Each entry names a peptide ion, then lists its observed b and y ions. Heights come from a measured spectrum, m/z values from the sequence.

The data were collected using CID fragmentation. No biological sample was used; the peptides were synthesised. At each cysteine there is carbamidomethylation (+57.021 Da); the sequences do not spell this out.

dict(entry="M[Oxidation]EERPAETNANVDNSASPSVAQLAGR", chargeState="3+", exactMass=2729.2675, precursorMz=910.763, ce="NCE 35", ions=[(277.085,1,"b2"),(303.178,5,"y3"),(308.182,1,"y6²⁺"),(330.145,1,"b5²⁺"),(357.716,1,"y7²⁺"),(365.663,1,"b6²⁺"),(401.233,1,"y8²⁺"),(406.128,2,"b3"),(416.262,8,"y4"),(430.184,1,"b7²⁺"),(449.759,15,"y9²⁺"),(480.708,1,"b8²⁺"),(493.275,7,"y10²⁺"),(528.793,1,"y11²⁺"),(537.730,1,"b9²⁺"),(544.320,9,"y5"),(562.229,6,"b4"),(572.309,1,"y12²⁺"),(573.248,6,"b10²⁺"),(615.357,34,"y6"),(629.331,3,"y13²⁺"),(630.270,11,"b11²⁺"),(659.282,1,"b5"),(679.804,37,"b12²⁺"),(686.844,3,"y14²⁺"),(714.426,8,"y7"),(730.319,5,"b6"),(736.379,4,"y15²⁺"),(737.317,13,"b13²⁺"),(793.400,6,"y16²⁺"),(794.339,18,"b14²⁺"),(801.458,8,"y8"),(828.919,5,"y17²⁺"),(837.855,43,"b15²⁺"),(859.361,10,"b7"),(873.373,42,"b16²⁺"),(898.510,100,"y9"),(916.889,4,"b17²⁺"),(936.464,3,"y19²⁺"),(960.409,5,"b8"),(965.416,3,"b18²⁺"),(985.543,67,"y10"),(1000.985,4,"y20²⁺"),(1008.932,3,"b19²⁺"),(1036.504,2,"y21²⁺"),(1056.580,31,"y11"),(1058.466,23,"b20²⁺"),(1074.452,5,"b9"),(1085.030,8,"y22²⁺"),(1093.985,4,"b21²⁺"),(1143.612,15,"y12"),(1145.489,13,"b10"),(1158.014,2,"b22²⁺"),(1227.602,1,"y24²⁺"),(1250.074,4,"b24²⁺"),(1257.655,7,"y13"),(1259.532,8,"b11"),(1278.585,3,"b25²⁺"),(1358.600,10,"b12"),(1372.682,13,"y14"),(1471.750,2,"y15"),(1473.627,5,"b13"),(1585.793,1,"y16"),(1587.670,1,"b14"),(1656.830,1,"y17"),(1674.702,1,"b15"),(1745.740,2,"b16"),(1770.873,1,"y18"),(1832.772,2,"b17"),(1929.824,1,"b18")])

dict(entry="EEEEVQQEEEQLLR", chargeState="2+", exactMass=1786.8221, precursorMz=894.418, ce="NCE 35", ions=[(259.092,5,"b2"),(288.203,14,"y2"),(388.135,5,"b3"),(401.287,19,"y3"),(517.178,7,"b4"),(529.346,33,"y4"),(586.799,3,"y9²⁺"),(616.246,22,"b5"),(636.333,5,"y10²⁺"),(658.388,35,"y5"),(700.854,5,"y11²⁺"),(744.305,18,"b6"),(765.376,21,"y12²⁺"),(787.431,41,"y6"),(829.897,2,"y13²⁺"),(872.363,20,"b7"),(916.473,54,"y7"),(1001.406,14,"b8"),(1044.532,69,"y8"),(1130.448,12,"b9"),(1172.591,100,"y9"),(1259.491,13,"b10"),(1271.659,30,"y10"),(1387.550,12,"b11"),(1400.702,10,"y11"),(1500.634,16,"b12"),(1529.744,1,"y12"),(1613.718,23,"b13"),(1658.787,1,"y13")])

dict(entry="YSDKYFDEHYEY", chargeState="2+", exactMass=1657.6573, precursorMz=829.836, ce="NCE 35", ions=[(251.103,1,"b2"),(311.124,2,"y2"),(366.130,3,"b3"),(428.161,1,"y6²⁺"),(460.195,1,"b7²⁺"),(474.187,5,"y3"),(494.225,9,"b4"),(583.227,1,"y8²⁺"),(593.246,31,"b9²⁺"),(611.246,15,"y4"),(647.275,8,"y9²⁺"),(657.288,21,"b5"),(674.778,42,"b10²⁺"),(704.788,12,"y10²⁺"),(739.299,100,"b11²⁺"),(740.289,55,"y5"),(748.304,11,"y11²⁺"),(804.356,15,"b6"),(855.316,17,"y6"),(919.383,46,"b7"),(1002.384,21,"y7"),(1048.426,13,"b8"),(1165.447,26,"y8"),(1185.485,30,"b9"),(1293.542,4,"y9"),(1348.548,15,"b10"),(1408.569,2,"y10"),(1477.591,1,"b11"),(1495.601,1,"y11")])

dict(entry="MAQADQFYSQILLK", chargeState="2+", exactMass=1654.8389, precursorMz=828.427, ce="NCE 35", ions=[(260.197,14,"y2"),(331.143,16,"b3"),(373.281,31,"y3"),(402.181,12,"b4"),(486.365,26,"y4"),(517.208,24,"b5"),(570.327,1,"y9²⁺"),(614.424,17,"y5"),(645.266,23,"b6"),(663.359,1,"y11²⁺"),(701.456,80,"y6"),(727.388,79,"y12²⁺"),(762.906,17,"y13²⁺"),(792.334,40,"b7"),(864.519,100,"y7"),(955.398,31,"b8"),(1011.587,88,"y8"),(1042.430,10,"b9"),(1139.646,58,"y9"),(1170.488,17,"b10"),(1254.673,69,"y10"),(1283.573,39,"b11"),(1325.710,58,"y11"),(1396.657,31,"b12"),(1453.769,2,"y12"),(1509.741,36,"b13"),(1524.806,1,"y13")])

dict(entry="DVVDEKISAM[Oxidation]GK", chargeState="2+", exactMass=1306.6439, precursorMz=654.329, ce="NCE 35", ions=[(204.134,1,"y2"),(215.103,7,"b2"),(314.171,2,"b3"),(343.671,1,"b6²⁺"),(351.170,3,"y3"),(375.713,1,"y7²⁺"),(422.207,5,"y4"),(429.198,3,"b4"),(440.234,5,"y8²⁺"),(479.248,1,"b9²⁺"),(497.747,9,"y9²⁺"),(509.239,16,"y5"),(547.282,29,"y10²⁺"),(558.241,7,"b5"),(596.816,17,"y11²⁺"),(622.323,100,"y6"),(686.336,4,"b6"),(750.418,11,"y7"),(799.420,11,"b7"),(879.460,14,"y8"),(886.452,3,"b8"),(957.489,2,"b9"),(994.487,14,"y9"),(1093.556,7,"y10"),(1104.524,2,"b10"),(1161.546,1,"b11")])

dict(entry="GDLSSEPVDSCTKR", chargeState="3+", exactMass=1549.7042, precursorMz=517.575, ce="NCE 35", ions=[(152.111,1,"y2²⁺"),(173.056,3,"b2"),(175.119,1,"y1"),(286.140,11,"b3"),(303.214,1,"y2"),(326.166,1,"y5²⁺"),(373.172,8,"b4"),(383.679,1,"y6²⁺"),(404.262,1,"y3"),(433.213,1,"y7²⁺"),(460.204,36,"b5"),(481.740,12,"y8²⁺"),(546.261,14,"y9²⁺"),(564.292,1,"y4"),(589.246,3,"b6"),(589.777,100,"y10²⁺"),(633.293,91,"y11²⁺"),(651.324,1,"y5"),(686.299,1,"b7"),(688.804,1,"b13²⁺"),(689.835,41,"y12²⁺"),(747.349,1,"y13²⁺"),(766.351,1,"y6"),(785.368,1,"b8"),(865.420,1,"y7"),(962.472,1,"y8")])

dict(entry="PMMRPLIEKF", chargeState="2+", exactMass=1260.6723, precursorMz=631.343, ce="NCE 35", ions=[(229.101,1,"b2"),(294.181,17,"y2"),(307.151,1,"b5²⁺"),(325.200,1,"y5²⁺"),(360.141,1,"b3"),(420.235,1,"b7²⁺"),(423.224,1,"y3"),(516.242,2,"b4"),(517.297,5,"y8²⁺"),(536.308,1,"y4"),(548.804,100,"b9²⁺"),(613.295,72,"b5"),(649.392,1,"y5"),(726.379,1,"b6"),(746.445,1,"y6"),(839.463,1,"b7"),(902.546,1,"y7"),(968.506,19,"b8"),(1033.586,1,"y8"),(1096.601,7,"b9")])

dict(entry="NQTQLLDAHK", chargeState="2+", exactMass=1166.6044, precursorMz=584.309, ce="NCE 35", ions=[(243.109,31,"b2"),(284.172,6,"y2"),(292.164,1,"y5²⁺"),(344.156,8,"b3"),(355.209,19,"y3"),(412.735,2,"y7²⁺"),(463.259,4,"y8²⁺"),(470.236,38,"y4"),(472.215,7,"b4"),(511.257,5,"b9²⁺"),(527.288,21,"y9²⁺"),(585.299,1,"b5"),(696.404,31,"y6"),(698.383,13,"b6"),(813.410,12,"b7"),(824.462,31,"y7"),(884.447,3,"b8"),(925.510,100,"y8"),(1021.506,18,"b9"),(1053.569,1,"y9")])

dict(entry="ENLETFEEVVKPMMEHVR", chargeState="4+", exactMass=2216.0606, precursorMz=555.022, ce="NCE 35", ions=[(175.119,1,"y1"),(206.127,1,"y3²⁺"),(224.448,1,"y5³⁺"),(244.093,8,"b2"),(268.128,1,"y6³⁺"),(274.187,1,"y2"),(300.479,1,"y7³⁺"),(336.168,1,"y5²⁺"),(343.177,4,"y8³⁺"),(357.177,5,"b3"),(376.200,1,"y9³⁺"),(409.223,5,"y10³⁺"),(411.246,3,"y3"),(450.215,16,"y7²⁺"),(452.237,34,"y11³⁺"),(486.219,3,"b4"),(495.251,100,"y12³⁺"),(514.262,11,"y8²⁺"),(540.289,4,"y4"),(563.797,16,"y9²⁺"),(587.267,3,"b5"),(613.331,15,"y10²⁺"),(671.329,2,"y5"),(681.657,4,"b17³⁺"),(696.680,5,"y17³⁺"),(708.356,1,"b12²⁺"),(734.336,2,"b6"),(742.373,61,"y12²⁺"),(773.877,1,"b13²⁺"),(802.370,1,"y6"),(815.908,12,"y13²⁺"),(863.378,2,"b7"),(899.423,6,"y7"),(972.448,1,"b16²⁺"),(992.421,1,"b8"),(1027.518,1,"y8"),(1091.489,1,"b9")])